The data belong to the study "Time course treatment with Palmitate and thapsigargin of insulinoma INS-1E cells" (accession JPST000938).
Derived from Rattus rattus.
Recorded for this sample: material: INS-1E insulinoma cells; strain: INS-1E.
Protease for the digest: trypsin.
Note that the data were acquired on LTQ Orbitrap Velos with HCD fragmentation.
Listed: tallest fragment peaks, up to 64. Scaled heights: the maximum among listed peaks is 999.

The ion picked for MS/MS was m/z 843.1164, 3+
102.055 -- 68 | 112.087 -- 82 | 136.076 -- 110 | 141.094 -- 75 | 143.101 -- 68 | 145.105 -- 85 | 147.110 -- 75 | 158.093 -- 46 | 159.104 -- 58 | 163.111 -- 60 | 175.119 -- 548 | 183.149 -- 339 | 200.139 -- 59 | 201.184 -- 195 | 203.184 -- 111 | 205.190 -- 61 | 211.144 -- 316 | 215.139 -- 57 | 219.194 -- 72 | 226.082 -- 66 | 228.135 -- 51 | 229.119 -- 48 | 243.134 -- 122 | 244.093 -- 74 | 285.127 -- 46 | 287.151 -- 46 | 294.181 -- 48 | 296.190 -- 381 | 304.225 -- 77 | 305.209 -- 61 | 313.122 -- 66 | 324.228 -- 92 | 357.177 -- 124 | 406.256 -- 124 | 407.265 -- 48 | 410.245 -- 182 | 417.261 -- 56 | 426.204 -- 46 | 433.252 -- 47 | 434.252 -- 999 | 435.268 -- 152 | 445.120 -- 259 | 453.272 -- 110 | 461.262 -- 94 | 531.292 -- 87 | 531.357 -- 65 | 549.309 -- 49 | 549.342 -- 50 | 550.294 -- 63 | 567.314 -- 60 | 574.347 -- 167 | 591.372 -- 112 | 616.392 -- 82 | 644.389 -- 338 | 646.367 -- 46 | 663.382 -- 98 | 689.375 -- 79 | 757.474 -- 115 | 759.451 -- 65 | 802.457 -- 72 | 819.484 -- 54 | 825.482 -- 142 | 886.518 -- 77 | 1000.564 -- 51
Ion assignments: imm E (102.055), imm R-NH3 (112.087), imm Y (136.076), y1-NH3 (158.093), y1 (175.119), PL-CO internal (183.149), NL-CO internal (200.139), PL internal (211.144), LT internal (215.139), EN-H2O internal (226.082), NL internal (228.135), DL internal (229.119), LE internal (243.134), EN internal (244.093), y4^2 (296.190), tag ion (305.209), PLL internal (324.228), LEN internal (357.177), a1 (406.256), a1 13C (407.265), y6^2 (410.245), LFR internal (417.261), b1 (434.252), PLLE internal (453.272), y3-NH3 (461.262), PLLEN internal (567.314), y4-NH3 (574.347), y4 (591.372), a3 (616.392), b3 (644.389), y5-NH3 (689.375), b4 (757.474), y6-NH3 (802.457), y6 (819.484), b5 (886.518), b6 (1000.564)
Best candidate: [iTRAQ8plex]-EPLLENLTSEYDLDLFRR
Match confidence: near certain
Modifications: an iTRAQ 8-plex tag on the N-terminus; Calculated monoisotopic mass: 2526.3273 Da; Precursor error: +0.0 ppm; Matched intensity: 70%; Neutral mass: 2526.327 Da; Order not fixed by the main ion series: P2-L3, L7-D12, L13-D14, L15-R17